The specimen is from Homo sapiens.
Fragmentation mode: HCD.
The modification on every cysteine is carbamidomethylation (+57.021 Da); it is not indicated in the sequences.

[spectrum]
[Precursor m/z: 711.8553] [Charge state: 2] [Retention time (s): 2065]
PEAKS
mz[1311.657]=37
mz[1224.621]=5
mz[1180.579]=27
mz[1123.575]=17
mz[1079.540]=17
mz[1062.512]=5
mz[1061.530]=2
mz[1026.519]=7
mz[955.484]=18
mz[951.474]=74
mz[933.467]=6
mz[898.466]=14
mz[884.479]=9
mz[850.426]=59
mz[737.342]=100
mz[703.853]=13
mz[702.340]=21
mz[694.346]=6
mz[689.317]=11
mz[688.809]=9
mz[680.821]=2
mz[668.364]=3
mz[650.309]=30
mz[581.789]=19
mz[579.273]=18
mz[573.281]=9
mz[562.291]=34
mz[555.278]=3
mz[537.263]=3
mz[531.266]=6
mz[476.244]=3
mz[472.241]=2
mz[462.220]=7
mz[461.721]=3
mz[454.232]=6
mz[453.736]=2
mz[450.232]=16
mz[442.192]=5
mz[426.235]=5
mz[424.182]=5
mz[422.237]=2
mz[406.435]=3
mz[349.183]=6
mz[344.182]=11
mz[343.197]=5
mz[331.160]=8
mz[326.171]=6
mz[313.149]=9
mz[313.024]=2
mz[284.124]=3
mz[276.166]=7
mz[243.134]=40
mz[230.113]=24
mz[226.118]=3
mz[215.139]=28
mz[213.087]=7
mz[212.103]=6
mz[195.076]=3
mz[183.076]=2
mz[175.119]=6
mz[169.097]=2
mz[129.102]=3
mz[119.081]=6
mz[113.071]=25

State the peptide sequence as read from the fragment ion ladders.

Charge 2+ and m/z 711.8553 put the neutral mass of the precursor at 1421.696 Da.

y series, reading in from the C-terminus, initial value water plus a proton (19.018):
y1 175.119: +156.101 = R
y3 349.183: +174.064 = perhaps S + S
y4 450.232: +101.049 = T
y5 579.273: +129.041 = E
y6 650.309: +71.036 = A
y7 737.342: +87.033 = S
y8 850.426: +113.084 = L/I
y9 951.474: +101.048 = T
y10 1079.540: +128.066 = Q
y11 1180.579: +101.039 = T
MH+ minus the last y ion: 242.12 = possibly E + L/I, or K + N

For the b series, read from the N-terminus and start from a proton (1.007):
b2 243.134: +242.127 = possibly E + L/I, or K + N
b3 344.182: +101.048 = T
b4 472.241: +128.059 = Q

Combined: [242.127]TQTLSAET[174.064]R. These steps give only the mass of each gap. L stands for leucine or isoleucine, which have the same mass.

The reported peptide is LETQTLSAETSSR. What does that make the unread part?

Gap 242.127 -> LE (242.127)
Gap 174.064 -> SS (174.064)
The peptide's calculated mass is 1421.700 Da.

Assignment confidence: almost certain
Fragment matches: 175.119 y_1; 212.103 internal TQ-H2O; 215.139 a_2; 230.113 internal TQ; 243.134 b_2; 313.149 internal TQT-H2O; 326.171 b_3-H2O; 331.160 internal TQT; 343.197 internal QTL; 344.182 b_3; 349.183 y_3; 450.232 y_4; 454.232 b_4-H2O; 472.241 b_4; 476.244 y_9++; 531.266 y_10-H2O++; 555.278 b_5-H2O; 579.273 y_5; 581.789 y_11-H2O++; 650.309 y_6; 668.364 b_6-H2O; 737.342 y_7; 850.426 y_8; 933.467 y_9-H2O; 951.474 y_9; 1061.530 y_10-H2O; 1062.512 y_10-NH3; 1079.540 y_10; 1180.579 y_11